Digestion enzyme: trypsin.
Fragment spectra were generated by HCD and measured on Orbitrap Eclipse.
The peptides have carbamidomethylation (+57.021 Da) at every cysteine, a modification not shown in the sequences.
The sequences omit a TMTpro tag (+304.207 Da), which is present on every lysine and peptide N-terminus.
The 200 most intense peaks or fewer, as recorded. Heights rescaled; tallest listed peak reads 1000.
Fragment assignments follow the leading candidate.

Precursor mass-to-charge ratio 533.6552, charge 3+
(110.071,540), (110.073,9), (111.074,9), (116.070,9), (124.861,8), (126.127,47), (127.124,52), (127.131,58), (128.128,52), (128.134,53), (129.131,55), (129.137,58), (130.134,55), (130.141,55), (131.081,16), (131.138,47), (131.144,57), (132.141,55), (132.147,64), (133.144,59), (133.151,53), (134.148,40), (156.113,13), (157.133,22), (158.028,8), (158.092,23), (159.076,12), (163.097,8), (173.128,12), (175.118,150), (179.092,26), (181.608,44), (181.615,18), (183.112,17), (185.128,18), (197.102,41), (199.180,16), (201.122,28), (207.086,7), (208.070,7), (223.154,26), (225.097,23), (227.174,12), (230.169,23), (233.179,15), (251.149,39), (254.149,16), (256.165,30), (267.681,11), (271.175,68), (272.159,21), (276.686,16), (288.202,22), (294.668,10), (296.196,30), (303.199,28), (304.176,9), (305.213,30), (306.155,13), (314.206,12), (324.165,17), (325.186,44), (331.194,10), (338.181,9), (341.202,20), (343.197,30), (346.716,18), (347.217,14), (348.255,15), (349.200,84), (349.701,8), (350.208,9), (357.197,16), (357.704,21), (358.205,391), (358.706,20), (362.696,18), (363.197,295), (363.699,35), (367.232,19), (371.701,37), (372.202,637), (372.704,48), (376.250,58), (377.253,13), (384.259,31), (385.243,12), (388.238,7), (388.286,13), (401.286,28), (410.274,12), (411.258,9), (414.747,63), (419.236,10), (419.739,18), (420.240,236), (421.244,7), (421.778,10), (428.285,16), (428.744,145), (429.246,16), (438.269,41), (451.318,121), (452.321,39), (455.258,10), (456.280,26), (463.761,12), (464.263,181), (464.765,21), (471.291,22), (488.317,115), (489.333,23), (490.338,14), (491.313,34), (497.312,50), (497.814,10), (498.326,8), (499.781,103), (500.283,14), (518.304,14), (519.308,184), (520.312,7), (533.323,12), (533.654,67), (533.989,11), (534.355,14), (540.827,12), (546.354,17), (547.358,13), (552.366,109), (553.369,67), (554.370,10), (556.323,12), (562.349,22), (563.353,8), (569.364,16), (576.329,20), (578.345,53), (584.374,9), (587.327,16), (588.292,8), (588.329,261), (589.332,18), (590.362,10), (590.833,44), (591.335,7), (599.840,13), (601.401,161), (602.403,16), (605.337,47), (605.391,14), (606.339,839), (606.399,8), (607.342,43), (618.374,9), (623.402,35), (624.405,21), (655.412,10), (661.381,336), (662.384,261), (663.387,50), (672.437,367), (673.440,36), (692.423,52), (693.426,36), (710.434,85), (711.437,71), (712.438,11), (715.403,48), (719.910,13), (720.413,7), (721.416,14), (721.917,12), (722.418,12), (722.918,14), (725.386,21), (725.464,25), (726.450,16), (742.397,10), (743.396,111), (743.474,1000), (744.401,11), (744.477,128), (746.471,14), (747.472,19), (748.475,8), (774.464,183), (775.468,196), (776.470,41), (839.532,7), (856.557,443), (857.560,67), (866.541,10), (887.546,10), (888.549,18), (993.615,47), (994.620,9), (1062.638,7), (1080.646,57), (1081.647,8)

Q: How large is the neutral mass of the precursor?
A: The neutral mass is 1597.944 Da, from (m/z − 1.00728) × 3.

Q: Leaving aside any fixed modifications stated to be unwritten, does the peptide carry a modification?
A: The answer is no.

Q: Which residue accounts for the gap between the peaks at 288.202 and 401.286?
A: A gap of 113.084 fits leucine or isoleucine (L/I), residue mass 113.084.

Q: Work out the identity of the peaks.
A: 175.118 y1, 288.202 y2, 401.286 y3, 488.317 y4, 601.401 y5, 672.437 y6, 743.474 y7, 856.557 y8, 993.615 y9, 497.312 y9++, 1080.646 y10, 540.827 y10++, 590.362 y11++, 420.240 b1, 519.308 b2, 606.339 b3, 743.396 b4, 372.202 b4++, 428.744 b5++, 464.263 b6++, 499.781 b7++, 556.323 b8++, 599.840 b9++, 158.092 y1-NH3, 271.175 y2-NH3, 384.259 y3-NH3, 471.291 y4-NH3, 584.374 y5-NH3, 655.412 y6-NH3, 725.464 y7-H2O, 726.450 y7-NH3, 839.532 y8-NH3, 1062.638 y10-H2O, 588.329 b3-H2O, 725.386 b4-H2O, 363.197 b4-H2O++, 419.739 b5-H2O++, 455.258 b6-H2O++, 590.833 b9-H2O++, 491.313 a2, 578.345 a3, 715.403 a4, 533.654 parent+++, 157.133 internal-LA-CO, 173.128 internal-LS-CO, 183.112 internal-LS-H2O, 185.128 internal-LA, 197.102 internal-SH-CO, 199.180 internal-LL-CO, 201.122 internal-LS, 207.086 internal-SH-H2O, 223.154 internal-HL-CO, 225.097 internal-SH, 227.174 internal-LL, 251.149 internal-HL, 254.149 internal-ALS-H2O, 256.165 internal-LAA, 272.159 internal-ALS, 296.196 internal-LSL-H2O, 306.155 internal-VSH-H2O, 314.206 internal-LSL, 324.165 internal-VSH, 338.181 internal-SHL, 343.197 internal-AALS, 385.243 internal-ALSL, 110.071 immonium H, 305.213 intact tag, 126.127 reporter ion, 127.124 reporter ion, 127.131 reporter ion, 128.128 reporter ion, 128.134 reporter ion, 129.131 reporter ion, 129.137 reporter ion, 130.134 reporter ion, 130.141 reporter ion, 131.138 reporter ion, 131.144 reporter ion, 132.141 reporter ion, 132.147 reporter ion, 133.144 reporter ion, 133.151 reporter ion, 134.148 reporter ion, 111.074 immonium H M+1, 363.699 b4-H2O++ M+1, 372.704 b4++ M+1, 421.244 b1 M+1, 429.246 b5++ M+1, 464.765 b6++ M+1, 497.814 y9++ M+1, 500.283 b7++ M+1, 520.312 b2 M+1, 533.989 parent+++ M+1, 589.332 b3-H2O M+1, 591.335 b9-H2O++ M+1, 602.403 y5 M+1, 607.342 b3 M+1, 673.440 y6 M+1, 744.401 b4 M+1, 744.477 y7 M+1, 857.560 y8 M+1, 994.620 y9 M+1, 1081.647 y10 M+1

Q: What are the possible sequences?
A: DVSHLAALSLLR [99%]